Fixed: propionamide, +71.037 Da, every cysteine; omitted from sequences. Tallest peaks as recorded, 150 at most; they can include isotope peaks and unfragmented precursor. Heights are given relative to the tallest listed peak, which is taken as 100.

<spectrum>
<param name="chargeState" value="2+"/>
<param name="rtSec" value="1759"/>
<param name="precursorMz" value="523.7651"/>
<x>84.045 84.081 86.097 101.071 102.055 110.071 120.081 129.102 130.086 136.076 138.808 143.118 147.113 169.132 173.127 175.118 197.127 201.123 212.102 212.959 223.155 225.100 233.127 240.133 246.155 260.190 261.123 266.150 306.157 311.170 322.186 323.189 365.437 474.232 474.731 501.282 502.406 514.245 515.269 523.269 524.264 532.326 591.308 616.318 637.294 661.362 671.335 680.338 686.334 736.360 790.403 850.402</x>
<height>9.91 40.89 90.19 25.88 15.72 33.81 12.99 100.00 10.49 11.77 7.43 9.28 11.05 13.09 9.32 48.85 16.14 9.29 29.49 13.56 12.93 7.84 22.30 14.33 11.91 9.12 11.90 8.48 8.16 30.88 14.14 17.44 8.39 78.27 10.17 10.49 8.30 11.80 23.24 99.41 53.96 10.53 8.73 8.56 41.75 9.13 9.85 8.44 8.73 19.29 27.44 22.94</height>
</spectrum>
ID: VPNVYPSDR
Estimated probability: 99%
Lower-ranked matches: none found
Elemental formula: C46H71N13O15; Monoisotopic mass: 1045.5193 Da; Precursor error: -3.4 ppm
Assignments: 136.076 imm Y, 169.132 a2, 175.118 y1, 197.127 b2, 311.170 b3, 474.232 y4, 637.294 y5, 736.360 y6, 850.402 y7

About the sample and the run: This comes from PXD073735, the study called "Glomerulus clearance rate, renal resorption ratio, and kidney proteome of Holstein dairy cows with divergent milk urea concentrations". organism=Bos taurus. Digestion of the proteins employed trypsin. The data come from Q Exactive HF.